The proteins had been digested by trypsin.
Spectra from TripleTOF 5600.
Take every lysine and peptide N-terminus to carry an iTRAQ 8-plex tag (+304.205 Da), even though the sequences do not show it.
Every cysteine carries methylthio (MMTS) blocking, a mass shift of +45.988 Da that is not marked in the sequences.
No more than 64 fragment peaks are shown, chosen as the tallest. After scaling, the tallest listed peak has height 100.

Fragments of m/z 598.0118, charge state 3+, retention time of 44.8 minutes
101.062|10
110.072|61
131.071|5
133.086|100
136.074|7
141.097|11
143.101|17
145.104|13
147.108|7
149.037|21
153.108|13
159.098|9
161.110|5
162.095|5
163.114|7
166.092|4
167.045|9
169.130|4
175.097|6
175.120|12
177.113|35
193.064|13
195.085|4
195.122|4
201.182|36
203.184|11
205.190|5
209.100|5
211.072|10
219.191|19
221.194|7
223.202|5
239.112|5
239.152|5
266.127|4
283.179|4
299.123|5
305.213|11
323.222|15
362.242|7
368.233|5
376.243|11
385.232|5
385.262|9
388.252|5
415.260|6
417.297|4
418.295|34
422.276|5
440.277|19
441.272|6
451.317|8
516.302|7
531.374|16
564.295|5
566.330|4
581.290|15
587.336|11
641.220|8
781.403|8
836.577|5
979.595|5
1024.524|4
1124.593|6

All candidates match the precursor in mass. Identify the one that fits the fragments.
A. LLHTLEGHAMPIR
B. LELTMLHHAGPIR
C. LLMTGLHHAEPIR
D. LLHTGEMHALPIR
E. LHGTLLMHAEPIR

(A)

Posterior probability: 0.99
Peaks accounted for:
immonium H	110.072
y1	175.120
internal-GHA	266.127
intact tag	305.213
y3-NH3	368.233
b4-H2O²⁺	376.243
y3	385.262
b1	418.295
y4	516.302
b2	531.374
y5	587.336
y7	781.403
y10	1124.593